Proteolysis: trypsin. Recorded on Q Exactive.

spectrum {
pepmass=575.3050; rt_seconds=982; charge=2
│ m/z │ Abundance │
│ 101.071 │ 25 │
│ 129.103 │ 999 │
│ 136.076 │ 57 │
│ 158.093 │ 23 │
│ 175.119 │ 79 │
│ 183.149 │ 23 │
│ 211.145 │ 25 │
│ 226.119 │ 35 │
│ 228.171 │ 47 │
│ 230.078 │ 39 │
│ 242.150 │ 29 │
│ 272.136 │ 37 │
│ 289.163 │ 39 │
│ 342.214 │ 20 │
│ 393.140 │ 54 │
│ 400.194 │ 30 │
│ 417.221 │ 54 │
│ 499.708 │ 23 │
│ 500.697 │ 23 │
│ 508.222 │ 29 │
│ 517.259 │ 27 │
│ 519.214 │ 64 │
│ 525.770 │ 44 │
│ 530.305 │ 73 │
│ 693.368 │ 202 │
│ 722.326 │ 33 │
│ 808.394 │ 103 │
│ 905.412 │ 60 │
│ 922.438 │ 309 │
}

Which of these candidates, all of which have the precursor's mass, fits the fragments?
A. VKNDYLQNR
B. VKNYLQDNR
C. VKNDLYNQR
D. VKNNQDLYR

Answer: A
How many b and y ions match? 10 for A, 7 for B, 8 for C and 6 for D.

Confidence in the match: almost certain
Peak identities: 175.12 y1, 289.16 y2, 417.22 y3, 530.31 y4, 693.37 y5, 808.39 y6, 922.44 y7, 525.77 y8^2, 228.17 b2, 342.21 b3, 158.09 y1-NH3, 272.14 y2-NH3, 400.19 y3-NH3, 905.41 y7-NH3, 517.26 y8-NH3^2, 211.15 b2-NH3, 230.08 internal-ND, 242.15 internal-LQ, 393.14 internal-NDY, 101.07 imm(Q), 136.08 imm(Y)